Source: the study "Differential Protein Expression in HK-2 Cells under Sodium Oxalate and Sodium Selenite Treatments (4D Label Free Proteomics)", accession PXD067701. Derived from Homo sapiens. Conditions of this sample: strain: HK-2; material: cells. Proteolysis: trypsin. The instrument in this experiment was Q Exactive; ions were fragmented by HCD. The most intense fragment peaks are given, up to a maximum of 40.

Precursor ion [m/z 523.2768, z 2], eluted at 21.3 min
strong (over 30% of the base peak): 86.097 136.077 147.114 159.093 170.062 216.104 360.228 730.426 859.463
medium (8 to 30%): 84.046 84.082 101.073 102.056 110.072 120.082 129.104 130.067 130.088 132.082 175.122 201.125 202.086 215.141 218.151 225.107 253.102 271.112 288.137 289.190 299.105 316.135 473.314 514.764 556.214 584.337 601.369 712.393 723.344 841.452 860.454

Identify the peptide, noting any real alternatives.
WEAEAVAAAK
Certainty: 0.98
Lower-ranked matches: n/a

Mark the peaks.
| m/z | ion |
|---|---|
| 84.05 | imm. E-H2O |
| 84.08 | imm. K-NH3 |
| 102.06 | imm. E |
| 129.10 | y1-H2O |
| 130.09 | y1-NH3 |
| 147.11 | y1 |
| 159.09 | imm. W |
| 201.13 | y2-NH3 |
| 218.15 | y2 |
| 288.14 | a2 |
| 289.19 | y3 |
| 316.14 | b2 |
| 360.23 | y4 |
| 514.76 | parent-NH3 2+ |
| 730.43 | y8 |
| 841.45 | y9-H2O |
| 859.46 | y9 |

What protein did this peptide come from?
Tubulin polyglutamylase TTLL11 (TTLL11, Q8NHH1), residues 14 to 23.

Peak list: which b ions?
b2.